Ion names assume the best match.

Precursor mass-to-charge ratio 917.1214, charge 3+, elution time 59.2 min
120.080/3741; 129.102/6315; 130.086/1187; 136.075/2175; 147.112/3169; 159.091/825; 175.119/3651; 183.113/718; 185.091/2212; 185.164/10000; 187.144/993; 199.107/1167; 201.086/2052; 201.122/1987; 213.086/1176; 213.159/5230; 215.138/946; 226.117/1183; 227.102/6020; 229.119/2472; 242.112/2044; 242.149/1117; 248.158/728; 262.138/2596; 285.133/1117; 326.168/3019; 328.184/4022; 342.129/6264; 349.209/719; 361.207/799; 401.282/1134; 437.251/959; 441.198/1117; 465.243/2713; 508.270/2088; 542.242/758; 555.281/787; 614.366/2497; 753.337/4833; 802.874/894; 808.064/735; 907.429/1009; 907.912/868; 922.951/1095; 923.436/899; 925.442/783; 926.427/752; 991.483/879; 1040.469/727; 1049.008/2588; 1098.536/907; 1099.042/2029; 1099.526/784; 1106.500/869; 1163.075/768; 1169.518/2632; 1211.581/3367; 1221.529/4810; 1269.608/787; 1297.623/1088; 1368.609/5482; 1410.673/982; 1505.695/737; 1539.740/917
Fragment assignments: 185.164 is a2+, 129.102 is y1-H2O+, 342.129 is int. DPE, 213.159 is b2+, 328.184 is b3+, 120.080 is F immonium, 1211.581 is y20++, 147.112 is y1+, 326.168 is int. LDP, 1169.518 is y9+, 262.138 is y2+, 1049.008 is y17++, 508.270 is y4+, 1099.042 is y18++ iso1, 130.086 is y1-NH3+, 441.198 is int. DPEV, 1297.623 is y10+, 1410.673 is y11+, 1539.740 is y12+, 1098.536 is y18++, 991.483 is b17-NH3++, 361.207 is y3+, 925.442 is y15-H2O++, 1163.075 is y19++, 808.064 is y20+++, 1040.469 is y8+
Rank 1: VLDPEVTQQTVELKEEC(cam)KDFVDK (confidence 0.99)
Elemental formula: C119H193N29O43S
Mass error: -3.8 ppm
Bond coverage: 14 of 22
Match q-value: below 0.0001
Organism: Mus musculus
Measured neutral mass: 2748.342 Da

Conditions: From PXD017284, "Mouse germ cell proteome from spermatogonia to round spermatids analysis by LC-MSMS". The biological source of the sample is Mus musculus. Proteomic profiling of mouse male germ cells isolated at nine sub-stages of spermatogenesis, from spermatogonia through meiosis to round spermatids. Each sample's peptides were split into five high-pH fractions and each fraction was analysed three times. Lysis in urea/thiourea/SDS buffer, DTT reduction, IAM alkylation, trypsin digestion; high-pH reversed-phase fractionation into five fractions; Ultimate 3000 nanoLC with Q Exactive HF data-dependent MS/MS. Experimental condition: material: male germ cells; time: round spermatids; fraction: fraction 1. Proteolysis: trypsin. Setup: Q Exactive HF, HCD.